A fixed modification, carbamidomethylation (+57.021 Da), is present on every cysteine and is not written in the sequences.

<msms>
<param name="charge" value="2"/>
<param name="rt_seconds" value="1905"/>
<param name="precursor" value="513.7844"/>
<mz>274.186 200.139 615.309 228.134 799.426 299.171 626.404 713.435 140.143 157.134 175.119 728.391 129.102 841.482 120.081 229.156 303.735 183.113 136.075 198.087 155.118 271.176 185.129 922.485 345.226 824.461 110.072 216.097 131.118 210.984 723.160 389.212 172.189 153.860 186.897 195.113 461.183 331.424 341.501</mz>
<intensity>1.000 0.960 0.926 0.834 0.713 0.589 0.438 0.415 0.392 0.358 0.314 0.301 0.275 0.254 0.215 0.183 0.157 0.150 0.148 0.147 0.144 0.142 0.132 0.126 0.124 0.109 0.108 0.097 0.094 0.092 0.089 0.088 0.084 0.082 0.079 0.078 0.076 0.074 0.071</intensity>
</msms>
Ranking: {"NLALPEDVR": 0.99}
Formula: C44H75N13O15
Precursor mass error: +3.6 ppm
Share of listed intensity explained: 60%
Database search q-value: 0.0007
Organism: Homo sapiens
Precursor neutral mass: 1025.554 Da
Order taken from the database: N1-L2, P5-E6
Peak annotations: {"LA-CO internal": 157.13, "y1": 175.12, "LA internal": 185.13, "a2": 200.14, "b2": 228.13, "a3": 271.18, "y2": 274.19, "b3": 299.17, "y3": 389.21, "y5": 615.31, "y6": 728.39, "y7": 799.43}

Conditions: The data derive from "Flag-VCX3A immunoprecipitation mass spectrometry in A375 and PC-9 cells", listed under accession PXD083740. This one is from Homo sapiens. Experimental condition: material: nuclear extract; genotype: doxycycline-inducible 3xFlag-VCX3A; extract: anti-Flag immunoprecipitate. Digestion protease: trypsin. The spectra come from Q Exactive HF, and fragmentation was by HCD.